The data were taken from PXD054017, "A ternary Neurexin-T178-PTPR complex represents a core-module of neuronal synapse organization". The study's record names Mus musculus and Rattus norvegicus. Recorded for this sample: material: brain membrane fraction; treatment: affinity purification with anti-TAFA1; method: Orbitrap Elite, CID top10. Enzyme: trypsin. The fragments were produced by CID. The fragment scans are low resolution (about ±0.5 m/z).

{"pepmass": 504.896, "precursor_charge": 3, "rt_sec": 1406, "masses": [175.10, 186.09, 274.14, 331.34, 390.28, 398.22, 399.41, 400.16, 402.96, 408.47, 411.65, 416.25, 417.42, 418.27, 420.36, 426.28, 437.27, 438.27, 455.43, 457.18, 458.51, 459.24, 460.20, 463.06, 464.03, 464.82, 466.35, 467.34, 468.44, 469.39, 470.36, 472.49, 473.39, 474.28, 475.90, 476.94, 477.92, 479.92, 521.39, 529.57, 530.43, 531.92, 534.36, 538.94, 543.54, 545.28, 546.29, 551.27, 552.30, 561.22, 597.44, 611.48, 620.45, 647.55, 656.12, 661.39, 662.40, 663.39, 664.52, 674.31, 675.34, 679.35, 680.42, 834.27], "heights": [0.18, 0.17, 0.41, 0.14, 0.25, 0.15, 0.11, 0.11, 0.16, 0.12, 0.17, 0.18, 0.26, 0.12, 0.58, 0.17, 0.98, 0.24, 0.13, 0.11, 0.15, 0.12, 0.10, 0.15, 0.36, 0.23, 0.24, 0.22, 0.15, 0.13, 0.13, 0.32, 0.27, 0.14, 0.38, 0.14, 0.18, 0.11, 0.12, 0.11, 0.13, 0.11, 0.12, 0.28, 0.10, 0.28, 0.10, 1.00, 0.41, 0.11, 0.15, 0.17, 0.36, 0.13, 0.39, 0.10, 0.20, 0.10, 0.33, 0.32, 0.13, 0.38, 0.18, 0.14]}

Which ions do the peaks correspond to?
175.10 is y1, 274.14 is y2, 437.27 is y3, 551.27 is y4, 679.35 is y5, 420.36 is y6²⁺, 664.52 is y10²⁺, 186.09 is b2, 416.25 is b4, 545.28 is b5, 674.31 is b6, 834.27 is b7, 538.94 is b9²⁺, 620.45 is b10²⁺, 398.22 is b4-H2O, 661.39 is y5-H2O or b11-NH3²⁺, 438.27 is y3+i, 546.29 is b5+i, 552.30 is y4+i, 675.34 is b6+i, 680.42 is y5+i

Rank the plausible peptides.
GKTEEEC(cam)QNYVR (0.99)

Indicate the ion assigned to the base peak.
The m/z 551.27 peak is y4, meaning the last 4 residues (NYVR), charge 1+.

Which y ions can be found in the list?
y1, y2, y3, y4, y5, y6 and y10.